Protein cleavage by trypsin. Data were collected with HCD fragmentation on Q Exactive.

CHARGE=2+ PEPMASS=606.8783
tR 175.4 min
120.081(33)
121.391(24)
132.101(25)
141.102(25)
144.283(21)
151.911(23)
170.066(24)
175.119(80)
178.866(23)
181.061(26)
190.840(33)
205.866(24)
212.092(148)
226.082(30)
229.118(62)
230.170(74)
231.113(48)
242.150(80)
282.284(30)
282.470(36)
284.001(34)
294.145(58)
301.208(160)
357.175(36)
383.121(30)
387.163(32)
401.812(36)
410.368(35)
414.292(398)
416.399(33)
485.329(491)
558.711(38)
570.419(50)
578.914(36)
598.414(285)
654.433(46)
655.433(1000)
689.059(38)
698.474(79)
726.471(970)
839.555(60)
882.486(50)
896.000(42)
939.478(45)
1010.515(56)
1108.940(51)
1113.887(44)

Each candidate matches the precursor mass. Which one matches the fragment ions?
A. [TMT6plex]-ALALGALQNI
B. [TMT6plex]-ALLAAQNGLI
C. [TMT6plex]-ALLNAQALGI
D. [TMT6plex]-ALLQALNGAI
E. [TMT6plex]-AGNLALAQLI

Option A: [TMT6plex]-ALALGALQNI. Matched b and y ions: 8 for A, 4 for B, 3 for C, 6 for D and 2 for E.

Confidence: secure, 99%
Explained peaks:
ion	m/z
y1+	132.101
y2-NH3+	229.118
intact tag	230.170
LQ internal	242.150
b1+	301.208
y3-NH3+	357.175
b2+	414.292
b3+	485.329
a4+	570.419
b4+	598.414
b5+	655.433
a6+	698.474
b6+	726.471
b7+	839.555